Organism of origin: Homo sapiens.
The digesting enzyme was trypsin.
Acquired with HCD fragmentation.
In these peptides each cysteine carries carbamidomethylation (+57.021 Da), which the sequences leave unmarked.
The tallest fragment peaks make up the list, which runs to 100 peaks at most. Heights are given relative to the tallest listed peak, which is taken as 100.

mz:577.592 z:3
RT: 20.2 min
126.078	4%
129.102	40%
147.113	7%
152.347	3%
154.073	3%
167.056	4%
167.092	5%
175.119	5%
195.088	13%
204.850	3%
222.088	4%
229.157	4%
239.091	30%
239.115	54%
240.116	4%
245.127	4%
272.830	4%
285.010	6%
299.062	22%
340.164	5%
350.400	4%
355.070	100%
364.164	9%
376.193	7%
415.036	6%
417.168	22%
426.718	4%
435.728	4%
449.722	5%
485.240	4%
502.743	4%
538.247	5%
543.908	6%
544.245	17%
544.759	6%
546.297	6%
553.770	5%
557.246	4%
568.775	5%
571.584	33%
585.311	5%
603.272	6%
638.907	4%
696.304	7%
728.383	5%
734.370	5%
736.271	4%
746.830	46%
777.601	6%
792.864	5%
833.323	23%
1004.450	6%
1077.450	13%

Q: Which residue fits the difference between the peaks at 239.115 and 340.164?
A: The interval measures 101.049 and matches threonine (T), residue mass 101.048.

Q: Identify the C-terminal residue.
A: Lysine, i.e. K.

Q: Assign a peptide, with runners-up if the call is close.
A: THTGEKPFPCPDCGK
Probability correct: 99%

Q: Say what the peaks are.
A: [(129.102, "y1-H2O"), (147.113, "y1"), (239.115, "b2"), (340.164, "b3"), (364.164, "y3"), (376.193, "b7^2+"), (417.168, "y7^2+"), (449.722, "b8^2+"), (543.908, "y14^3+"), (571.584, "prec-H2O^3+"), (603.272, "y10^2+"), (696.304, "y12^2+"), (736.271, "y6"), (746.830, "y13^2+"), (833.323, "y7"), (1077.450, "y9")]